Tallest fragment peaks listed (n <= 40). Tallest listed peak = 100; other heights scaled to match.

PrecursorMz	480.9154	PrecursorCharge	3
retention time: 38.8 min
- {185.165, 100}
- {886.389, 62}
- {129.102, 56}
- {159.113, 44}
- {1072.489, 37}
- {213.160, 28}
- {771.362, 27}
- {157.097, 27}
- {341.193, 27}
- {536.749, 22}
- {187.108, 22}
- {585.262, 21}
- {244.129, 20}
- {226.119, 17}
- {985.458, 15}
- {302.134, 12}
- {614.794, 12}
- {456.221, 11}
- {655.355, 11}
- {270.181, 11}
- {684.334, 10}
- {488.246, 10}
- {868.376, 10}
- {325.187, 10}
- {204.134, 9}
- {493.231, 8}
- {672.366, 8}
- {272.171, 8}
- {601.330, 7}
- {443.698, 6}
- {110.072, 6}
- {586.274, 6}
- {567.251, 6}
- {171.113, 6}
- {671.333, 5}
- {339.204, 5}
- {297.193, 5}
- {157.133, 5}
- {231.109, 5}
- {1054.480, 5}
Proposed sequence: VLGVSVDSVEDHGK
Certainty: firm, 99%
PTMs: none
Elemental formula: C61H101N17O23
Calculated monoisotopic mass: 1439.7256 Da
Explained intensity: 83%
Bond coverage: 12 of 13
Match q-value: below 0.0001
Protein: Thioredoxin peroxidase (Pden_2756, A1B5P6)
Measured neutral mass: 1439.724 Da
Order taken from the database: G13-K14
Peak identities: 185.165 (a2) | 886.389 (y8) | 129.102 (y1-H2O) | 1072.489 (y10) | 213.160 (b2) | 771.362 (y7) | 157.097 (GV internal) | 341.193 (y3) | 536.749 (y10 2+) | 187.108 (y2-NH3) | 585.262 (y5) | 244.129 (GVS internal) | 226.119 (GVS-H2O internal) | 985.458 (y9) | 302.134 (SVD internal) | 614.794 (y12 2+) | 456.221 (y4) | 270.181 (b3) | 684.334 (y6) | 868.376 (y8-H2O) | 204.134 (y2) | 493.231 (y9 2+) | 443.698 (y8 2+) | 110.072 (immonium H) | 567.251 (y5-H2O) | 171.113 (LG internal) | 671.333 (y13 2+) | 1054.480 (y10-H2O)

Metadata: Sample organism: Paracoccus denitrificans SD1. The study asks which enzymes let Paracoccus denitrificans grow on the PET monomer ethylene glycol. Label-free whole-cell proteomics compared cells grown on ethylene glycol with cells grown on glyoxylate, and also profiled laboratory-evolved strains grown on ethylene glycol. Conditions of this sample: material: cells. Proteolysis: trypsin. Spectra from Orbitrap Exploris 480, fragmentation method HCD.